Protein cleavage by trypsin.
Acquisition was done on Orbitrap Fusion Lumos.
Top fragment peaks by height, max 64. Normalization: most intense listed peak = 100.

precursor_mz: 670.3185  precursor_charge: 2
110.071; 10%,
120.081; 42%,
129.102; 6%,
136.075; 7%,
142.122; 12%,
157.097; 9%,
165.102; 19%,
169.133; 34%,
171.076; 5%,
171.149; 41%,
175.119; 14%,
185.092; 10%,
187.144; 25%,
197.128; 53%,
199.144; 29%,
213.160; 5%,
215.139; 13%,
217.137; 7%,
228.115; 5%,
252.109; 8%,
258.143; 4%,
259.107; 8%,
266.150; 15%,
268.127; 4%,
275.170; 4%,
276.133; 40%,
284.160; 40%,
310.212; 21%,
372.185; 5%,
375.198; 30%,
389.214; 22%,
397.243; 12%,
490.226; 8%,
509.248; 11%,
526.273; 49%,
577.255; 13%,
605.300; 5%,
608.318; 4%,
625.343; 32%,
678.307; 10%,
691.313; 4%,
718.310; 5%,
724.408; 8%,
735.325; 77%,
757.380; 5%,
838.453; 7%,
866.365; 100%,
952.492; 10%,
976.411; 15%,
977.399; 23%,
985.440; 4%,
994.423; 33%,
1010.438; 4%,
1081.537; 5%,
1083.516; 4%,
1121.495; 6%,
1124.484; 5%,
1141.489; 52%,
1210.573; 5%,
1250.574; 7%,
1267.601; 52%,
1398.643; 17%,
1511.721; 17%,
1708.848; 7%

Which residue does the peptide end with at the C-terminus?
R, that is, arginine.

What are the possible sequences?
VVFQMGTSDAER
Estimated confidence: firm
Alternatives: none found

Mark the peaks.
175.119 is y1, 375.198 is y3, 490.226 is y4, 577.255 is y5, 678.307 is y6, 735.325 is y7, 866.365 is y8, 994.423 is y9, 1141.489 is y10, 199.144 is b2, 976.411 is y9-18, 977.399 is y9-17, 171.149 is a2, 276.133 is FQ internal, 120.081 is immonium F

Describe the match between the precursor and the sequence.
Calc. m/z 670.3192, error -1.0 ppm.

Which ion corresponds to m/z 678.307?
m/z 678.307 is assigned as y6, that is, the last 6 residues (TSDAER), charge 1+.

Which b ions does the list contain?
b2.

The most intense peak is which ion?
The annotation at m/z 866.365 is y8, which stands for the last 8 residues (MGTSDAER), charge 1+.